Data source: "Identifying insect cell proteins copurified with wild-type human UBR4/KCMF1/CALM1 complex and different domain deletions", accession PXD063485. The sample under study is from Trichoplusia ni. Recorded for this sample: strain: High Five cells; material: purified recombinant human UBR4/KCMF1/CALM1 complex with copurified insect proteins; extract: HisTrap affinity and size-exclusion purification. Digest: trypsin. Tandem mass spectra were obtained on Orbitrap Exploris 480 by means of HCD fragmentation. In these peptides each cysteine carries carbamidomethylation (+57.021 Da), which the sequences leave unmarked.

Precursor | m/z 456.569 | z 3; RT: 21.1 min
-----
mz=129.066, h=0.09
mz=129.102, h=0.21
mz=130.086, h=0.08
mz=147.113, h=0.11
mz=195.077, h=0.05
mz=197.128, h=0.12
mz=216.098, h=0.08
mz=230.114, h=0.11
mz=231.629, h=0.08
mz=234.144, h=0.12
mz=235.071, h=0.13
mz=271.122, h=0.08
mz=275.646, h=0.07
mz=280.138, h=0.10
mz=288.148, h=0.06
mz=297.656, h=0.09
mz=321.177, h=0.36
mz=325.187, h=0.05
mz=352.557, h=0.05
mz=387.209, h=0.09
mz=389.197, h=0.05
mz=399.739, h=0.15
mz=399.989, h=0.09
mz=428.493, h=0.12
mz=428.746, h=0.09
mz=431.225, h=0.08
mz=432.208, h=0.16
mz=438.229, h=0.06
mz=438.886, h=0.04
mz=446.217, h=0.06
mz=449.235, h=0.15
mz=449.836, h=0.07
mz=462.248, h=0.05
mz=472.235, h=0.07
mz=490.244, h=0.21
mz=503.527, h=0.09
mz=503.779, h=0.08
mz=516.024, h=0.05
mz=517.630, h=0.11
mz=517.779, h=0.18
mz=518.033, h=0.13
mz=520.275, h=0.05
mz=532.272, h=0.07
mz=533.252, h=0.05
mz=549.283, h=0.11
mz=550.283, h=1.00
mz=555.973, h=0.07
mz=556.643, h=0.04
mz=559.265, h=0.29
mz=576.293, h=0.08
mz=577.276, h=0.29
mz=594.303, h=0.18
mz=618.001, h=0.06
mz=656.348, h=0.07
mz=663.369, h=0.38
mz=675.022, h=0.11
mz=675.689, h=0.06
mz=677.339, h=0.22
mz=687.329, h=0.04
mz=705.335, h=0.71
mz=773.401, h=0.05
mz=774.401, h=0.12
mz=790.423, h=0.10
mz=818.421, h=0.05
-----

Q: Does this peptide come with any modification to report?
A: No, none.

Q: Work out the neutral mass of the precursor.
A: Applying (m/z − 1.00728) × 3 yields 1366.685 Da.

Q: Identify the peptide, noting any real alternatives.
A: MRTTSQITQSSK, 99%

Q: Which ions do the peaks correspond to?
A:
mz,ion
129.102,y1-H2O
130.086,y1-NH3
147.113,y1
216.098,int. SQ
230.114,int. TQ
234.144,y2
271.122,b2-NH3
275.646,y5²⁺
280.138,b5-H2O²⁺
288.148,b2
321.177,y3
387.209,y7-H2O²⁺
389.197,b3
431.225,y4-H2O
432.208,y4-NH3
449.235,y4
462.248,a4
472.235,b4-H2O
490.244,b4
532.272,y5-H2O
533.252,y5-NH3
549.283,a5
550.283,y5
559.265,b5-H2O
577.276,b5
663.369,y6
677.339,a6
687.329,b6-H2O
705.335,b6
774.401,y7-NH3
790.423,a7
818.421,b7

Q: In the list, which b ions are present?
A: b2, b3, b4, b5, b6 and b7.

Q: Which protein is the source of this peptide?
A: Transcription initiation factor TFIID subunit 10-like (LOC113492336, A0A7E5VBE4), residues 83 to 94.